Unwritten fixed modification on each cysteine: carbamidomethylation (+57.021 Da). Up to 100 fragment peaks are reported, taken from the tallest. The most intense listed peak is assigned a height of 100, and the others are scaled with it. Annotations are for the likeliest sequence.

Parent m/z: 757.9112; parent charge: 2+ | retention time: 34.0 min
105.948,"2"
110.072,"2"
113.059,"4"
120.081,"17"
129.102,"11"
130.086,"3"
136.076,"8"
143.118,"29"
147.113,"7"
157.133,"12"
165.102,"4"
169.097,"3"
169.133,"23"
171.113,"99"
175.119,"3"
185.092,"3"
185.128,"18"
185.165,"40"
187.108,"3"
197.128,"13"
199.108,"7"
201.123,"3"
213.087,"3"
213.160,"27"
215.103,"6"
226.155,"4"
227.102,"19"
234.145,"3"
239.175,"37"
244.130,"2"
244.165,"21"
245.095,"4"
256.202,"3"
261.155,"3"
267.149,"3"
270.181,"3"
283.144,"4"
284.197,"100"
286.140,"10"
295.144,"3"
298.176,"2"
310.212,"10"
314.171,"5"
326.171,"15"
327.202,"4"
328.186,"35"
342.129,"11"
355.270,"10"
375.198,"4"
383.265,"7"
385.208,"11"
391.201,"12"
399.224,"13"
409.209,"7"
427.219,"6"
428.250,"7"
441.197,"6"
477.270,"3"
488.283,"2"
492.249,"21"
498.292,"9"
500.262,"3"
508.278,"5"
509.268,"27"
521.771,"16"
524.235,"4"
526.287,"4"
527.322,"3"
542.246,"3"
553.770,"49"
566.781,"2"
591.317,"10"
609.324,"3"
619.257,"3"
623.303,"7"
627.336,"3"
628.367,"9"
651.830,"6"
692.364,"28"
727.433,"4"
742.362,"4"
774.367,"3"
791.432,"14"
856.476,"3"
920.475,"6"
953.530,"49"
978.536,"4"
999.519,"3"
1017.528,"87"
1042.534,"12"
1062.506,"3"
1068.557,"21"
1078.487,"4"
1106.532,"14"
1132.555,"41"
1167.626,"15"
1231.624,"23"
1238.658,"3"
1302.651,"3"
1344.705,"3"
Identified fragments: 147.113 -> y1 | 244.165 -> y2 | 391.201 -> y3 | 492.249 -> y4 | 591.317 -> y5 | 692.364 -> y6 | 791.432 -> y7 | 920.475 -> y8 | 1017.528 -> y9 | 509.268 -> y9(2+) | 1132.555 -> y10 | 566.781 -> y10(2+) | 1231.624 -> y11 | 1344.705 -> y12 | 171.113 -> b2 | 284.197 -> b3 | 383.265 -> b4 | 498.292 -> b5 | 129.102 -> y1-H2O | 130.086 -> y1-NH3 | 226.155 -> y2-H2O | 327.202 -> y3-CH4SO | 428.250 -> y4-CH4SO | 527.322 -> y5-CH4SO | 628.367 -> y6-CH4SO | 727.433 -> y7-CH4SO | 856.476 -> y8-CH4SO | 953.530 -> y9-CH4SO | 999.519 -> y9-H2O | 477.270 -> y9-CH4SO(2+) | 500.262 -> y9-H2O(2+) | 1068.557 -> y10-CH4SO | 1167.626 -> y11-CH4SO | 143.118 -> a2 | 256.202 -> a3 | 355.270 -> a4 | 157.133 -> internal AI-CO | 185.092 -> internal DP-CO | 185.128 -> internal AI | 185.165 -> internal IV-CO | 187.108 -> internal VD-CO | 199.108 -> internal PE-CO | 201.123 -> internal VT | 213.087 -> internal DP | 213.160 -> internal IV | 215.103 -> internal VD | 227.102 -> internal PE | 245.095 -> internal M(ox)P | 326.171 -> internal PEV | 328.186 -> internal IVD | 342.129 -> internal DPE | 399.224 -> internal AIVD | 427.219 -> internal PEVT | 441.197 -> internal VDPE | 526.287 -> internal PEVTV | 627.336 -> internal PEVTVT
Possible sequences:
* VAIVDPEVTVTM(ox)PK (99%)
Modified residues: oxidation on M12; Elemental formula: C67H115N15O22S; Explained intensity: 74%; Cleavages seen: 12 of 13; Organism: Acetivibrio thermocellus; Neutral mass: 1513.808 Da; Stretches of unproven order: V1-A2

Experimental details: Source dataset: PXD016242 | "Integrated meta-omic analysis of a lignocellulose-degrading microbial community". Conditions of this sample: organism: SEM1b microbial consortium (Ruminiclostridium thermocellum, Coprothermobacter proteolyticus, Methanothermobacter thermautotrophicus and others); material: cells from culture; medium: spruce cellulose medium; time: 23 h. The proteins underwent trypsin digestion. Instrument: Q Exactive (fragmentation by HCD).